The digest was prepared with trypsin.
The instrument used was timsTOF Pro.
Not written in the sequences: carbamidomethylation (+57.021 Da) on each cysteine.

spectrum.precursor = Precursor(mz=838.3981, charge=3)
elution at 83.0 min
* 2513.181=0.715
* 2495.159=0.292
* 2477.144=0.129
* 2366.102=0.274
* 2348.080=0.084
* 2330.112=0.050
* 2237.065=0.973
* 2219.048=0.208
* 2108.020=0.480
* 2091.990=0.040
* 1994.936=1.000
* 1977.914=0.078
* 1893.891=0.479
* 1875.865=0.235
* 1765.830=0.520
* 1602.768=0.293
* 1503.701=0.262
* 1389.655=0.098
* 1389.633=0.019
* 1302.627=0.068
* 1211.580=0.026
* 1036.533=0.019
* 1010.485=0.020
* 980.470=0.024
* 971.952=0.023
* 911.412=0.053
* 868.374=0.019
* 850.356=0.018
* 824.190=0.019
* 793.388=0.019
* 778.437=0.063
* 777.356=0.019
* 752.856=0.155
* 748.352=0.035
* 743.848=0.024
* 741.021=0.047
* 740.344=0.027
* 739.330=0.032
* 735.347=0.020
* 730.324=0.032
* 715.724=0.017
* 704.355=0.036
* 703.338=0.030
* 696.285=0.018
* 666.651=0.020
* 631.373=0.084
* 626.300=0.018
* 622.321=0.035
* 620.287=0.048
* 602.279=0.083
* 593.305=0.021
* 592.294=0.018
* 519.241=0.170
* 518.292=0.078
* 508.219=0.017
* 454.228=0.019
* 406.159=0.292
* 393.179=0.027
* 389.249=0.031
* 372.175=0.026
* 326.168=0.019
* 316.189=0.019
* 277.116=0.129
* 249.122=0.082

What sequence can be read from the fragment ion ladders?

With m/z 838.3981 and charge 3+, the precursor has a neutral mass of 2512.172 Da.

y ladder as read from the C-terminus, with water plus a proton (19.018) as the base:
y 389.249: +370.231 = an unassigned stretch
y 518.292: +129.043 = E
y 631.373: +113.081 = L/I
y 778.437: +147.064 = F
y 1036.533: +258.096 = tentatively E + E
y 1302.627: +266.094 = possibly E + H
y 1389.655: +87.028 = S
y 1503.701: +114.046 = N
y 1602.768: +99.067 = V
y 1765.830: +163.062 = Y
y 1893.891: +128.061 = Q
y 1994.936: +101.045 = T
y 2108.020: +113.084 = L/I
y 2237.065: +129.045 = E
y 2366.102: +129.037 = E
From the final y ion to the whole peptide (MH+): 147.08 = F

The b series goes from the N-terminus, and its starting value is a proton (1.007):
b2 277.116: +276.109 = possibly E + F
b3 406.159: +129.043 = E
b4 519.241: +113.082 = L/I
b5 620.287: +101.046 = T
b6 748.352: +128.065 = Q
b7 911.412: +163.060 = Y
b8 1010.485: +99.073 = V

Sequence with mass gaps: FEELTQYVNS[gap 266.094][gap 258.096]FLE[gap 370.231]. Leu and Ile weigh the same, so both are written L.

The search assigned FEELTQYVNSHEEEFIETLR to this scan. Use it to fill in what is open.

HE accounts for the 266.094 gap (calc. 266.102).
EE accounts for the 258.096 gap (calc. 258.085).
TLR accounts for the 370.231 gap (calc. 370.233).
Calculated mass 2512.176 Da; observed 2512.172 Da.

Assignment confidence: confident, 99%
Fragment assignments: a2 (249.12), b2 (277.12), y5++ (316.19), internal-EEL (372.18), y3 (389.25), b3 (406.16), y4 (518.29), b4 (519.24), a5 (592.29), b5-H2O (602.28), b5 (620.29), y5 (631.37), b12-H2O++ (730.32), b12++ (739.33), y12-NH3++ (743.85), b6 (748.35), y6 (778.44), b14++ (868.37), b7 (911.41), b8 (1010.49), y8 (1036.53), y10 (1302.63), y11 (1389.66), y12 (1503.70), y13 (1602.77), y14 (1765.83), y15-H2O (1875.87), y15 (1893.89), y16 (1994.94), y17 (2108.02), y18-H2O (2219.05), y18 (2237.07), y19-H2O (2348.08), y19 (2366.10), parent (2513.18)